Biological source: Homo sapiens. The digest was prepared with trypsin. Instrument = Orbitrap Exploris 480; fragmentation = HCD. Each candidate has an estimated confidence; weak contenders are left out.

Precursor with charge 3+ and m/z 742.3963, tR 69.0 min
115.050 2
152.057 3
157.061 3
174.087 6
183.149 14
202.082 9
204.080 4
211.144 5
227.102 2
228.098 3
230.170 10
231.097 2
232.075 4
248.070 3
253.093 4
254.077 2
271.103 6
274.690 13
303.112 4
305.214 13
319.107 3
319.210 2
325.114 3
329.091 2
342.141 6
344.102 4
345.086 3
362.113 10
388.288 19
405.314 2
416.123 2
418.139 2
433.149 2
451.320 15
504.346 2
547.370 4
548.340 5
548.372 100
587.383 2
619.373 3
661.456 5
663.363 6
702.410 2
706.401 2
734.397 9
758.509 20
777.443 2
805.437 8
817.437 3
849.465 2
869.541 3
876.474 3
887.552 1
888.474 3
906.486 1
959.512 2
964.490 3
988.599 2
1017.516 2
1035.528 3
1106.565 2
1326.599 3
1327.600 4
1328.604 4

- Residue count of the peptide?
  15 amino acid residues.

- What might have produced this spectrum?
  {"NSC[+57.0215]AADDK[+304.2071]ATEPLPK[+304.2071]": "high"}

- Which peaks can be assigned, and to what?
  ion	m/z
a2	174.09
int. PL-CO	183.15
b2	202.08
int. C[+57.0215]A-CO	204.08
int. PL	211.14
int. EP	227.10
int. TE	231.10
int. C[+57.0215]A	232.08
int. SC[+57.0215]	248.07
y2^2+	274.69
int. C[+57.0215]AA	303.11
tag ion	305.21
int. SC[+57.0215]A	319.11
b3-H2O	344.10
b3-NH3	345.09
b3	362.11
b4-NH3	416.12
int. C[+57.0215]AAD	418.14
b4	433.15
y1	451.32
int. K[+304.2071]A	504.35
int. DK[+304.2071]	548.34
y2	548.37
int. DK[+304.2071]A	619.37
y3	661.46
int. DDK[+304.2071]	663.36
int. ADDK[+304.2071]	734.40
y4	758.51
y5-H2O	869.54
y5	887.55
y6	988.60